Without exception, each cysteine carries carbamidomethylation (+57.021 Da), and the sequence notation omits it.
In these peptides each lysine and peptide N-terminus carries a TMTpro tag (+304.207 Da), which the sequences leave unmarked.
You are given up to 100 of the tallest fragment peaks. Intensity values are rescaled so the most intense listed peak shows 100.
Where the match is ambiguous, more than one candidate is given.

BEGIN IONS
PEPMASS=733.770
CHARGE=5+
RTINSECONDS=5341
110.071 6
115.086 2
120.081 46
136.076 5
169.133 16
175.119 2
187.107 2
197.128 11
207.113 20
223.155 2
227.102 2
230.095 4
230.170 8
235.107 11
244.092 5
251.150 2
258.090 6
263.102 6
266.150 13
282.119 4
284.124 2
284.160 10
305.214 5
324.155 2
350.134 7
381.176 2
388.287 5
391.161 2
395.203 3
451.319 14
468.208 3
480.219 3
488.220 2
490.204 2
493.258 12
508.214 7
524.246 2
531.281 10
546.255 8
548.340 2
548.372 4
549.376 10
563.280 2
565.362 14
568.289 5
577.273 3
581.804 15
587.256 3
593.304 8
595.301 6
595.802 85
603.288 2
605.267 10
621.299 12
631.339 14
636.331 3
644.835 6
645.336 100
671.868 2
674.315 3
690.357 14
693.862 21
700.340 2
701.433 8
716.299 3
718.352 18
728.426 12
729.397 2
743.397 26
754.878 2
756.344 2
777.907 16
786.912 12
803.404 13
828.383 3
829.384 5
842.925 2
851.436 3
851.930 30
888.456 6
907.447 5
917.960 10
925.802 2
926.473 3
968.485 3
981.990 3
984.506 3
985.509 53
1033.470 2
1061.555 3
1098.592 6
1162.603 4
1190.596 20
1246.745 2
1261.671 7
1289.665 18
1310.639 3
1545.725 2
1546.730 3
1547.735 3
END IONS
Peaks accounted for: {"Imm-H": 110.07, "Imm-F": 120.08, "Imm-Y": 136.08, "int VP-CO": 169.13, "int VS": 187.11, "int VP": 197.13, "int SF-CO": 207.11, "int HL-CO": 223.16, "int PE": 227.10, "int PC-CO": 230.10, "int SF": 235.11, "int DQ": 244.09, "int HL": 251.15, "int PC": 258.09, "int FD": 263.10, "int PVS-H2O": 266.15, "int GSH": 282.12, "int PEG": 284.12, "int PVS": 284.16, "cleaved tag": 305.21, "int PPE": 324.16, "int SFD": 350.13, "int PPEG": 381.18, "int FDQ": 391.16, "int GSHL": 395.20, "y1+": 451.32, "int PPEGS": 468.21, "y5++": 493.26, "int PEGSH": 508.21, "b7++": 531.28, "int PVSFD": 546.26, "y2+": 565.36, "y12+++": 568.29, "b8++": 595.80, "int PPEGSH": 605.27, "int PEGSHL": 621.30, "b9-H2O++": 636.33, "b9++": 645.34, "int PVSFDQ": 674.32, "y9++": 690.36, "b10++": 693.86, "y3+": 728.43, "b11++": 743.40, "y10++": 754.88, "b12-H2O++": 777.91, "b12++": 786.91, "y11++": 803.40, "y12-H2O++": 842.93, "b13-H2O++": 851.44, "y12++": 851.93, "y4+": 888.46, "y13-NH3++": 907.45, "b14++": 917.96, "y5-NH3+": 968.49, "b15++": 981.99, "y5+": 985.51, "b7+": 1061.56, "y6+": 1098.59, "a8+": 1162.60, "b8+": 1190.60, "a9+": 1261.67, "b9+": 1289.67}
Candidates: {"SRPSEAEEVPVSFDQPPEGSHLPCYNK": "confident"}
Calculated monoisotopic mass: 3663.8125 Da
Matched intensity: 82%
Bonds covered: 17 of 26
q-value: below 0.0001
Species: Homo sapiens
Precursor neutral mass: 3663.814 Da
Order not shown by the fragments: S1-E7, F13-D14, G19-H21

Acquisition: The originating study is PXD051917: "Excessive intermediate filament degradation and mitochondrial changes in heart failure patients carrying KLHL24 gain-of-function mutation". Sample: Homo sapiens. Peptides were produced with trypsin as the protease. MS instrument: Orbitrap Exploris 480 | fragmentation: HCD.